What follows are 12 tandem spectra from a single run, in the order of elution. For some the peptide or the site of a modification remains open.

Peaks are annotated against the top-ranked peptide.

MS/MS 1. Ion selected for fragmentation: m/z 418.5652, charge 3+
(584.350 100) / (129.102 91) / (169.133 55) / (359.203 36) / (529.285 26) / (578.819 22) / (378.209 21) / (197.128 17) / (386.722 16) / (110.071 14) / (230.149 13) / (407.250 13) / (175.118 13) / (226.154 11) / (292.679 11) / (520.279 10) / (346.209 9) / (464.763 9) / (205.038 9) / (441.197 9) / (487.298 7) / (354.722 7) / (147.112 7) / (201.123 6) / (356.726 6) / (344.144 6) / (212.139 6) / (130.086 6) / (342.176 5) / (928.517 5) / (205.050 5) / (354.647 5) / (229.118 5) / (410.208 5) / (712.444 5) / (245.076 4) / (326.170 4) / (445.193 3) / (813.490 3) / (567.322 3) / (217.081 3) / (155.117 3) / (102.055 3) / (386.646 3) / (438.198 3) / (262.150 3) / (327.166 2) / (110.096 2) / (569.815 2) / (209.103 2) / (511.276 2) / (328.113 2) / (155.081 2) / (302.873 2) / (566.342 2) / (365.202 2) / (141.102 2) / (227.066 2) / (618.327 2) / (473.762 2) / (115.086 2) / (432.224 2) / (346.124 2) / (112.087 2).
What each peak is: 175.118 [y(1)]; 262.150 [y(2)]; 359.203 [y(3)]; 487.298 [y(4)]; 584.350 [y(5)]; 292.679 [y(5)^2+]; 712.444 [y(6)]; 356.726 [y(6)^2+]; 813.490 [y(7)]; 407.250 [y(7)^2+]; 928.517 [y(8)]; 464.763 [y(8)^2+]; 529.285 [y(9)^2+]; 578.819 [y(10)^2+]; 197.128 [b(2)]; 326.170 [b(3)]; 441.197 [b(4)]; 342.176 [y(3)-NH3]; 566.342 [y(5)-H2O]; 567.322 [y(5)-NH3]; 520.279 [y(9)-H2O^2+]; 569.815 [y(10)-H2O^2+]; 169.133 [a(2)]; 201.123 [internal VE-CO]; 212.139 [internal TK-H2O]; 217.081 [internal DT]; 226.154 [internal KP]; 227.066 [internal ED-H2O]; 229.118 [internal VE]; 230.149 [internal TK]; 245.076 [internal ED]; 328.113 [internal EDT-H2O]; 344.144 [internal VED]; 346.124 [internal EDT]; 445.193 [internal VEDT]; 102.055 [imm. E]; 112.087 [imm. R-NH3]
Assignment: PVEDTKPKPSR
Confidence: near certain
Lower-ranked matches: none close
Molecular formula: C54H92N16O18
Protein's organism: Mus musculus
Neutral mass: 1252.674 Da

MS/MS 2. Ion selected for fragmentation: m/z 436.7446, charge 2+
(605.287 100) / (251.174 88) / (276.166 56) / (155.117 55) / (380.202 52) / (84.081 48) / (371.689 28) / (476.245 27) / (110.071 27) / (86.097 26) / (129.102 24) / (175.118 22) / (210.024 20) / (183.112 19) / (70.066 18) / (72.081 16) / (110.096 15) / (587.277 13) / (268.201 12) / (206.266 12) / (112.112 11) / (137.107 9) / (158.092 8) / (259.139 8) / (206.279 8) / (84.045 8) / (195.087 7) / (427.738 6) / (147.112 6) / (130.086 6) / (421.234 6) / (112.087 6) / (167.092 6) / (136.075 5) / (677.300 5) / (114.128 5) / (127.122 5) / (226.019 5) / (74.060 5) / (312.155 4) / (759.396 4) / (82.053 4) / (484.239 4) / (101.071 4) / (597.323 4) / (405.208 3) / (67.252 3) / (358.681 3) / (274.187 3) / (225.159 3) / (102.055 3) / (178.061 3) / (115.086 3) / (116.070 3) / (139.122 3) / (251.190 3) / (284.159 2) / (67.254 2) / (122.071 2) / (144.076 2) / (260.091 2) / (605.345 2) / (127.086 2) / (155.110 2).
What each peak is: none made
Assignment: unassigned
Neutral mass: 871.475 Da

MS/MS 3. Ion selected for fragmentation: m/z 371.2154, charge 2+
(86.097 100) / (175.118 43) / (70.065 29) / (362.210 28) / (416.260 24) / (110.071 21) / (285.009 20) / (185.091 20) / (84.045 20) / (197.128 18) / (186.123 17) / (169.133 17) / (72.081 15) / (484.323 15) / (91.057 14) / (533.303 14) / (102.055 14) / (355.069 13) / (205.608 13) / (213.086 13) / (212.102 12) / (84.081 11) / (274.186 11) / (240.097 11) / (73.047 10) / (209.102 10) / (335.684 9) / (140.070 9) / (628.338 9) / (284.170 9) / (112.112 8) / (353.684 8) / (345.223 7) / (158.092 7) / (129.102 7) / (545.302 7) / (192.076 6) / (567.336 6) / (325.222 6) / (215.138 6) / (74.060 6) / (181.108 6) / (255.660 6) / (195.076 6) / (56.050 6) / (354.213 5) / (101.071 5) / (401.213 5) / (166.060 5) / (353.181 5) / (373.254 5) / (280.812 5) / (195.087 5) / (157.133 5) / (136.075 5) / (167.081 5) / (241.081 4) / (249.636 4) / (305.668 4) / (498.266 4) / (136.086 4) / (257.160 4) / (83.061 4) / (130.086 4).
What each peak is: 175.118 [y(1)]; 274.186 [y(2)]; 345.223 [y(3)]; 416.260 [y(4)]; 545.302 [y(5)]; 197.128 [b(2)]; 158.092 [y(1)-NH3]; 257.160 [y(2)-NH3]; 112.112 [a(1)]; 169.133 [a(2)]; 362.210 [precursor-H2O^2+]; 72.081 [imm. V]; 84.045 [imm. E-H2O]; 86.097 [imm. L/I]; 102.055 [imm. E]
Assignment: [Delta:H(2)C(2)]-LGEAAVR
Confidence: likely
Lower-ranked matches: none close
Neutral mass: 740.416 Da

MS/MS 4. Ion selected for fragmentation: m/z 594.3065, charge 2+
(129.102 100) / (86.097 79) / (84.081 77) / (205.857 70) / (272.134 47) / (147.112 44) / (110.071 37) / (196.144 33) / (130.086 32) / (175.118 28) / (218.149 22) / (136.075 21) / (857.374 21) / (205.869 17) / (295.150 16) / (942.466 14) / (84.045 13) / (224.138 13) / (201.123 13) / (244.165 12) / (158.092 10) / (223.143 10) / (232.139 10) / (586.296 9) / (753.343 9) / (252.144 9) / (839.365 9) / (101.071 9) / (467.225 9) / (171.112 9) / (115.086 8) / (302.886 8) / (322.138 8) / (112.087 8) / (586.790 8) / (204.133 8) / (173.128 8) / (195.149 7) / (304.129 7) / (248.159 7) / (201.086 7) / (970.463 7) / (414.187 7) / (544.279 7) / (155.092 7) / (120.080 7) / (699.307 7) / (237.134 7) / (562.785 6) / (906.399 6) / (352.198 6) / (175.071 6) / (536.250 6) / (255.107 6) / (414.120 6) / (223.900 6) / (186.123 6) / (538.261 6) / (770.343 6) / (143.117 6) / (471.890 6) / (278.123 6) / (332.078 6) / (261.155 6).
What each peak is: 147.112 [y(1)]; 218.149 [y(2)]; 272.134 [b(2)]; 536.250 [b(4)]; 699.307 [b(5)]; 770.343 [b(6)]; 857.374 [b(7)]; 970.463 [b(8)]; 129.102 [y(1)-H2O]; 130.086 [y(1)-NH3]; 201.123 [y(2)-NH3]; 255.107 [b(2)-NH3]; 839.365 [b(7)-H2O]; 942.466 [a(8)]; 304.129 [internal YAS-H2O]; 322.138 [internal YAS]; 84.081 [imm. K-NH3]; 86.097 [imm. L/I]; 112.087 [imm. R-NH3]; 136.075 [imm. Y]
Assignment: RN[Deamidated]TYYASIAK
Confidence: very likely
Lower-ranked matches: none close
Molecular formula: C53H82N14O17
Protein's organism: Mus musculus
Neutral mass: 1186.598 Da

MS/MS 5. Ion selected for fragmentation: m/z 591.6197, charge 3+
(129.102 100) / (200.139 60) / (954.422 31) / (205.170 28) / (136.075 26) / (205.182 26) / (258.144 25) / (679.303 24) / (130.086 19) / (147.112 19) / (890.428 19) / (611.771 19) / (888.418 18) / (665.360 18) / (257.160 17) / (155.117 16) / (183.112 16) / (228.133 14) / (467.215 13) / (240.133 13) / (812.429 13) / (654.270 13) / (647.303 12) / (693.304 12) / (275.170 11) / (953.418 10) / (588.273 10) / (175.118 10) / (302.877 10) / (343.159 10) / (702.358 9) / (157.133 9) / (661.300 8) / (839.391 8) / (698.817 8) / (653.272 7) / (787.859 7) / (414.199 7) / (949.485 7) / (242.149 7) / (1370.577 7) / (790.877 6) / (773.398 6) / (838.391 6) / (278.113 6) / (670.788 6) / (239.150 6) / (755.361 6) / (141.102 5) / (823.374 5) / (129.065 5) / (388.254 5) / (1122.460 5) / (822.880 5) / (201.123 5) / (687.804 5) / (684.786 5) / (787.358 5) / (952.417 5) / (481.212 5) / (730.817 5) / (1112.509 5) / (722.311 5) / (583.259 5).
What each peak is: 147.112 [y(1)]; 275.170 [y(2)]; 388.254 [y(3)]; 665.360 [y(6)]; 812.429 [y(7)]; 949.485 [y(8)]; 1112.509 [y(9)]; 730.817 [y(12)^2+]; 787.358 [y(13)^2+]; 822.880 [y(14)^2+]; 200.139 [b(2)]; 481.212 [b(8)^2+]; 583.259 [b(10)^2+]; 611.771 [b(11)^2+]; 693.304 [b(12)^2+]; 129.102 [y(1)-H2O]; 130.086 [y(1)-NH3]; 257.160 [y(2)-H2O]; 258.144 [y(2)-NH3]; 698.817 [y(12)-CH4SO^2+]; 755.361 [y(13)-CH4SO^2+]; 790.877 [y(14)-CH4SO^2+]; 183.112 [b(2)-NH3]; 684.786 [b(12)-NH3^2+]; 278.113 [internal GGY]; 136.075 [imm. Y]; 787.859 [y(13)^2+ isotope]; 823.374 [y(14)^2+ isotope]
Assignment: KALSNM[Oxidation]M[Dioxidation]HFGGYIQK
Confidence: very likely
Lower-ranked matches: none close
Molecular formula: C77H121N21O23S2
Protein's organism: Mus musculus
Neutral mass: 1771.837 Da

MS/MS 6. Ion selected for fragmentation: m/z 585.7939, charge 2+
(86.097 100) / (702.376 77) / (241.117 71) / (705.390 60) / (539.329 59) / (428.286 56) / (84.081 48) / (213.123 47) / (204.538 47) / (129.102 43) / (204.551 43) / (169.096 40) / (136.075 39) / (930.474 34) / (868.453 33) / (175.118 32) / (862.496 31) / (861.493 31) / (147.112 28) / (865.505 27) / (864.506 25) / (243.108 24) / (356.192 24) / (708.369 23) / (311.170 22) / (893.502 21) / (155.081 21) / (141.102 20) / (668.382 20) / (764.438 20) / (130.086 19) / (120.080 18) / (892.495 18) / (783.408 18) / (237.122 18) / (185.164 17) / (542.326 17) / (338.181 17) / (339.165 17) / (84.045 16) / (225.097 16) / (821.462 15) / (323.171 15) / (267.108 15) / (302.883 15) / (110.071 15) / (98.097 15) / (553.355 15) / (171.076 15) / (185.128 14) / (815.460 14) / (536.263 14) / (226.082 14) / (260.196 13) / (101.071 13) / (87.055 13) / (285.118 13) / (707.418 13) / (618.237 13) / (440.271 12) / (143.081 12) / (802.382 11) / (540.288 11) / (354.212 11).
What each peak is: 147.112 [y(1)]; 440.271 [y(3)]; 553.355 [y(4)]; 668.382 [y(5)]; 783.408 [y(6)]; 930.474 [y(7)]; 241.117 [b(2)]; 618.237 [b(5)]; 129.102 [y(1)-H2O]; 130.086 [y(1)-NH3]; 98.097 [a(1)]; 213.123 [a(2)]; 84.081 [imm. K-NH3]; 86.097 [imm. L/I]; 110.071 [imm. H]; 120.080 [imm. F]
Assignment: [Delta:H(2)C(2)]-VDFDDIHRK
Confidence: likely
Lower-ranked matches: none close
Neutral mass: 1169.573 Da

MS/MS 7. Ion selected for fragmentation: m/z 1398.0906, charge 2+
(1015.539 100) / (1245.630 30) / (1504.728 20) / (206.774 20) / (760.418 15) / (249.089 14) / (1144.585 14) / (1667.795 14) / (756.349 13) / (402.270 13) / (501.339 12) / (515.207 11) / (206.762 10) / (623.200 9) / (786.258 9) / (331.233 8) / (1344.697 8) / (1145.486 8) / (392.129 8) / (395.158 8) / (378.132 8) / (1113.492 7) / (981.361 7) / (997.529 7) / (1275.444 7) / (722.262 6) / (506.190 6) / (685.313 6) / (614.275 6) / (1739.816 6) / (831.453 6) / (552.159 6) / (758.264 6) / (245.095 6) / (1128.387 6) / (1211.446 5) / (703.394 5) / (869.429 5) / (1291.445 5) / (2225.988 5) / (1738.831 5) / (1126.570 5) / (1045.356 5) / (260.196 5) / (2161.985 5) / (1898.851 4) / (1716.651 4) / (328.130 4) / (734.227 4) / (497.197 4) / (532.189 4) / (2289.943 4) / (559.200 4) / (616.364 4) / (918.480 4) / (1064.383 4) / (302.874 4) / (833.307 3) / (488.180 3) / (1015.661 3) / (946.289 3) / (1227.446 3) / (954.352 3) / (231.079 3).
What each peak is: 260.196 [y(2)]; 331.233 [y(3)]; 402.270 [y(4)]; 501.339 [y(5)]; 616.364 [y(6)]; 703.394 [y(7)]; 760.418 [y(8)]; 831.453 [y(9)]; 918.480 [y(10)]; 1015.539 [y(11)]; 1144.585 [y(12)]; 1245.630 [y(13)]; 1344.697 [y(14)]; 1504.728 [y(15)]; 1667.795 [y(16)]; 1738.831 [y(17)]; 1898.851 [y(18)]; 1145.486 [y(21)^2+]; 249.089 [b(2)]; 378.132 [b(3)]; 506.190 [b(4)]; 1128.387 [b(9)]; 1291.445 [b(10)]; 997.529 [y(11)-H2O]; 1126.570 [y(12)-H2O]; 231.079 [b(2)-H2O]; 488.180 [b(4)-H2O]; 1064.383 [b(9)-CH4SO]; 1227.446 [b(10)-CH4SO]; 392.129 [internal PM[Dioxidation]M]; 515.207 [internal PSAGSD]; 552.159 [internal PM[Dioxidation]MC[Carbamidomethyl]]; 623.200 [internal PM[Dioxidation]MC[Carbamidomethyl]A]; 786.258 [internal PM[Dioxidation]MC[Carbamidomethyl]AY]
Assignment: M[Oxidation]TEQPM[Dioxidation]MC[Carbamidomethyl]AYC[Carbamidomethyl]VTEPSAGSDVAAIK
Confidence: toss-up
Lower-ranked matches: M[Oxidation]TEQPMM[Dioxidation]C[Carbamidomethyl]AYC[Carbamidomethyl]VTEPSAGSDVAAIK - long shot
Protein's organism: Mus musculus
Neutral mass: 2794.167 Da

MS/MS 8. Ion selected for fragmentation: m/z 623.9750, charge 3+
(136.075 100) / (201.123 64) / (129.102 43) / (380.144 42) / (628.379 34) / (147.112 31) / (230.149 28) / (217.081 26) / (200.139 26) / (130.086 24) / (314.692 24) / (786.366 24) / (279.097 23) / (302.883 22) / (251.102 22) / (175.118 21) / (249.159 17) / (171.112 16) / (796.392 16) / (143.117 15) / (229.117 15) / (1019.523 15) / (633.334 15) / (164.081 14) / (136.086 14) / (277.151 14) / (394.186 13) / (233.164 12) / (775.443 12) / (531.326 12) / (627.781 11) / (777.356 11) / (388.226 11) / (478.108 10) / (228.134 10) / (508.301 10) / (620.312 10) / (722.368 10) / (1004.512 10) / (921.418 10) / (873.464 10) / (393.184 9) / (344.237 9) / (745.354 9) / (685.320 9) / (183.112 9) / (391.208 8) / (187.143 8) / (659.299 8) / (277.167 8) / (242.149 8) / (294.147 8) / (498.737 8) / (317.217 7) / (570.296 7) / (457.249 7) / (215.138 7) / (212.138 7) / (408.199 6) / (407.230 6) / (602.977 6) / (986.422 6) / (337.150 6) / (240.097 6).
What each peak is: 147.112 [y(1)]; 317.217 [y(3)]; 164.081 [b(1)]; 277.167 [b(2)]; 391.208 [b(3)]; 633.334 [b(5)]; 796.392 [b(6)]; 627.781 [b(10)^2+]; 777.356 [b(13)^2+]; 129.102 [y(1)-H2O]; 130.086 [y(1)-NH3]; 873.464 [y(9)-CH4SO]; 136.086 [a(1)]; 136.075 [imm. Y]
Assignment: [Delta:H(2)C(2)]-HLNLEYHSSM[Oxidation]IADAVK
Confidence: very likely
Lower-ranked matches: none close
Protein's organism: Mus musculus
Neutral mass: 1868.903 Da

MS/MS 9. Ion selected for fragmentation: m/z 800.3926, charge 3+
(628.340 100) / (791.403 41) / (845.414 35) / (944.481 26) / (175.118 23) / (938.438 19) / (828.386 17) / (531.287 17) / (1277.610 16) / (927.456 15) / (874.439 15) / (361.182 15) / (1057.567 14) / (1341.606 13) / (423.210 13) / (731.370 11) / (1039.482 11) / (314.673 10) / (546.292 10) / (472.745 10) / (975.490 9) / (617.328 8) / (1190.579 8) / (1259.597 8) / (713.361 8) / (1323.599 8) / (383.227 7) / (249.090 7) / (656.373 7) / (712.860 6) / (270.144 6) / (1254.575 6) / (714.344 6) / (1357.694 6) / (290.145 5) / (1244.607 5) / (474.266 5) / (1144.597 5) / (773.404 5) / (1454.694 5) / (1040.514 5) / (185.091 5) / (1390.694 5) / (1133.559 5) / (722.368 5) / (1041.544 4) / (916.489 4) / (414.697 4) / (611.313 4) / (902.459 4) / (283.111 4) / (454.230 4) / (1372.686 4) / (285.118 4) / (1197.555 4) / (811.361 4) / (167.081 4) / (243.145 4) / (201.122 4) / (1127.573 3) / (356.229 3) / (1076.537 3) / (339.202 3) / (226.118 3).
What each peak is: 175.118 [y(1)]
Assignment: GPPGVN[Deamidated]GTQGFQGC[Carbamidomethyl]PGQRGVKGSR
Confidence: toss-up
Lower-ranked matches: none close
Neutral mass: 2398.156 Da

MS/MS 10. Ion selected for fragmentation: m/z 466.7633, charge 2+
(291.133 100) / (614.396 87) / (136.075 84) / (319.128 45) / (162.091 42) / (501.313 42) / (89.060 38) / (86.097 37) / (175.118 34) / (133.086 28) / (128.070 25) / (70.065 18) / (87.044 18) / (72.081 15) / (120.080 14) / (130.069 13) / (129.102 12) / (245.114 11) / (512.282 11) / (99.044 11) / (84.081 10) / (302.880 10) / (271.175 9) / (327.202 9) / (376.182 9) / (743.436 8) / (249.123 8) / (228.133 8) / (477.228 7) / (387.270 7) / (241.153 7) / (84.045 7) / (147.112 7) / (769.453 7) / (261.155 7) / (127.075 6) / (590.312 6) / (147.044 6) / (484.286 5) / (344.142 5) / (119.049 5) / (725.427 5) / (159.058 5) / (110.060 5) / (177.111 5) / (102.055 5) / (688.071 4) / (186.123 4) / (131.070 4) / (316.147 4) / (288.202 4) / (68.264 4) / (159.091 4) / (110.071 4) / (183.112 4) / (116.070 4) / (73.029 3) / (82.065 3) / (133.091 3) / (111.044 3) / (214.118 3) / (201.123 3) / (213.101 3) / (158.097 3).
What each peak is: 175.118 [y(1)]; 288.202 [y(2)]; 387.270 [y(3)]; 501.313 [y(4)]; 614.396 [y(5)]; 743.436 [y(6)]; 319.128 [b(2)]; 271.175 [y(2)-NH3]; 484.286 [y(4)-NH3]; 725.427 [y(6)-H2O]; 162.091 [a(1)]; 291.133 [a(2)]; 186.123 [internal NV-CO]; 214.118 [internal NV]; 228.133 [internal IN]; 327.202 [internal INV]; 72.081 [imm. V]; 84.045 [imm. E-H2O]; 86.097 [imm. L/I]; 102.055 [imm. E]; 136.075 [imm. Y]
Assignment: [Delta:H(2)C(2)]-YEINVLR
Confidence: very likely
Lower-ranked matches: none close
Protein's organism: Mus musculus
Neutral mass: 931.512 Da

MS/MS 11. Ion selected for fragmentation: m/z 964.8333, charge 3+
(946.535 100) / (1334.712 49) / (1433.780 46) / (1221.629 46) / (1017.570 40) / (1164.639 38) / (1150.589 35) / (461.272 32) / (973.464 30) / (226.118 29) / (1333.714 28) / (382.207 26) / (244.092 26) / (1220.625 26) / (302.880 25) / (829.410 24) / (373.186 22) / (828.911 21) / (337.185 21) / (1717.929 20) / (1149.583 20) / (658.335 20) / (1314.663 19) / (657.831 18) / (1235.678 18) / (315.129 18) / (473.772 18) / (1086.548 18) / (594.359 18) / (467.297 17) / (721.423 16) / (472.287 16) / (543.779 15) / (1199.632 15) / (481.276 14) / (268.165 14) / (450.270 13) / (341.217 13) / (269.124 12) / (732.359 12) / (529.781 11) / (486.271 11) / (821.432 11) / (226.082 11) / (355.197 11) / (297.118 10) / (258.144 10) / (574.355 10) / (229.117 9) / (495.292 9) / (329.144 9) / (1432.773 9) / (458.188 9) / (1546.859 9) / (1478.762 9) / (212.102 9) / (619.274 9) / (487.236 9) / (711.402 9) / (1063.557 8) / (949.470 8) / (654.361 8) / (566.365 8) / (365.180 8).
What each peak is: 461.272 [y(4)]; 574.355 [y(5)]; 721.423 [y(6)]; 946.535 [y(8)]; 473.772 [y(8)^2+]; 1017.570 [y(9)]; 1164.639 [y(10)]; 1235.678 [y(11)]; 1478.762 [y(13)]; 658.335 [b(12)^2+]; 829.410 [b(15)^2+]; 258.144 [y(2)-NH3]; 297.118 [internal NEA-H2O]; 315.129 [internal NEA]; 329.144 [internal DVN]; 373.186 [internal PQF]; 458.188 [internal DVNE]; 486.271 [internal PQFL]
Assignment: [Carbamyl]-AGLSLKDMDLIDVNEAFAPQFLSVQK
Confidence: long shot
Lower-ranked matches: AGLSLK[Carbamyl]DMDLIDVNEAFAPQFLSVQK - long shot
Neutral mass: 2891.478 Da

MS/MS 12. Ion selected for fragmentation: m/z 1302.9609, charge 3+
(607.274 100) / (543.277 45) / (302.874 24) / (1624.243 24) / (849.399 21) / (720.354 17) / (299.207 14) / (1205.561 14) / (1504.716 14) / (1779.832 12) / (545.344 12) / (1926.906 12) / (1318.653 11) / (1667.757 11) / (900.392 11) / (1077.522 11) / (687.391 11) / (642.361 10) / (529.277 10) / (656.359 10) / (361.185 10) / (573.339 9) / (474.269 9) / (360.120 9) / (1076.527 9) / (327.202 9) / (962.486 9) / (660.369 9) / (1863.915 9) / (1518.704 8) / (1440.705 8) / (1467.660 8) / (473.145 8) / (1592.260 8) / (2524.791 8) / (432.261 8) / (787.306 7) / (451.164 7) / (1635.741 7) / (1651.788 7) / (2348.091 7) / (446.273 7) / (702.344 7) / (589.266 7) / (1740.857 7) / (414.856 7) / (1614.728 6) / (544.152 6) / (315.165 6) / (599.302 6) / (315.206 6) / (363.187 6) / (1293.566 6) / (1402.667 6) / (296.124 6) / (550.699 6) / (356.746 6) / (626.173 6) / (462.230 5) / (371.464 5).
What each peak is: 363.187 [y(3)]; 607.274 [y(5)]; 720.354 [y(6)]; 849.399 [y(7)]; 962.486 [y(8)]; 1076.527 [y(9)]; 1205.561 [y(10)]; 1318.653 [y(11)]; 1504.716 [y(13)]; 1651.788 [y(14)]; 1779.832 [y(16)]; 1926.906 [y(17)]; 1624.243 [y(28)^2+]; 1667.757 [y(29)^2+]; 573.339 [b(6)]; 660.369 [b(7)]; 543.277 [y(5)-CH4SO]; 589.266 [y(5)-H2O]; 656.359 [y(6)-CH4SO]; 702.344 [y(6)-H2O]; 642.361 [b(7)-H2O]; 545.344 [a(6)]; 315.165 [internal GGLS]; 327.202 [internal VGGL]; 360.120 [internal PM[Oxidation]D]; 361.185 [internal FVGG]; 1077.522 [y(9) isotope]
Assignment: VFVGGLSPDTSEEQ[Deamidated]IKEYFGAFGEIENIELPM[Oxidation]DTK
Confidence: toss-up
Lower-ranked matches: VFVGGLSPDTSEEQIKEYFGAFGEIENIELPM[Oxidation]DTK isolated at M+1 - long shot
Neutral mass: 3905.861 Da

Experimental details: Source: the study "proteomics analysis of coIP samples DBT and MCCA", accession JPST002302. The sample under study is from Mus musculus. Co-immunoprecipitation proteomics from mouse hearts to examine interaction partners of BCKDH complex component DBT and of MCCA in wild type versus mitolnc-deficient mice. Specific antibody pull-downs are compared with IgG control pull-downs, with three biological replicates per group, each analysed as several runs. Digestion: trypsin. These are HCD spectra acquired on Q Exactive.